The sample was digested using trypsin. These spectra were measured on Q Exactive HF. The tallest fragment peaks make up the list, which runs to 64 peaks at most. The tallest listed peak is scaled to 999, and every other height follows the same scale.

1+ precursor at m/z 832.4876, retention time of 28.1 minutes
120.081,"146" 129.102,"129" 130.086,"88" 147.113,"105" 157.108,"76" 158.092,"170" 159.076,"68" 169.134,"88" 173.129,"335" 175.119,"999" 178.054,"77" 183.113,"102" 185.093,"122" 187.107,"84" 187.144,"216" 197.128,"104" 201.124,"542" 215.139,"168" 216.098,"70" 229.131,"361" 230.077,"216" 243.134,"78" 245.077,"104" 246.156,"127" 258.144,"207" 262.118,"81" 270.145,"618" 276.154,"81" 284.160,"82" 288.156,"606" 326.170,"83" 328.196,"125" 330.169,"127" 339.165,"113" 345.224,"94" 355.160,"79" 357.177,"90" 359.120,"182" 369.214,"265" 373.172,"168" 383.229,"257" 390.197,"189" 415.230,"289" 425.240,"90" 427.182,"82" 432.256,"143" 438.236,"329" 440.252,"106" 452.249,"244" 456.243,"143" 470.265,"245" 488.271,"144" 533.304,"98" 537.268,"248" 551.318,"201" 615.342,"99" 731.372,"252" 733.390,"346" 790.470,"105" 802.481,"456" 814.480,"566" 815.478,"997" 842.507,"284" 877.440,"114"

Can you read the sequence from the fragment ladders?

A neutral mass of 831.480 Da follows from the precursor at m/z 832.4876 with charge 1+.

y series, read from the C-terminus, starting from water plus a proton (19.018):
y1 175.119: +156.101 = R
y2 246.156: +71.037 = A
y3 345.224: +99.068 = V
y4 432.256: +87.032 = S
Step from the final y ion to the whole peptide (MH+): 400.23 = a gap, left open

We read the b series from the N-terminus, starting from a proton (1.007):
b2 201.124: +200.117 = a gap, perhaps L/I + S, or T + V
b3 288.156: +87.032 = S
b5 488.271: +200.115 = a gap, perhaps L/I + S, or T + V
What is left from the last b ion to MH+ less water: 326.21 = a gap, left open

Joining the ladders at b 288.156 and y 432.256: 113.08 = L/I

What the steps support is (200.117 Da)SLSVAR; they leave the rest open. Leu and Ile weigh the same, so both are written L.

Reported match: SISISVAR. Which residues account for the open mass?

200.117 Da is SI, whose residues add up to 200.116.
Peptide mass: 831.481 Da (calculated).

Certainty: confident
Peak annotations: y1-18 = 157.108, a2 = 173.129, y1 = 175.119, internal SV = 187.107, b2 = 201.124, y2 = 246.156, internal SVA = 258.144, b3 = 288.156, y3 = 345.224, b4-18 = 383.229, y4-17 = 415.230, y4 = 432.256, b5-18 = 470.265, b5 = 488.271, y6-17 = 615.342, precursor-18 = 814.480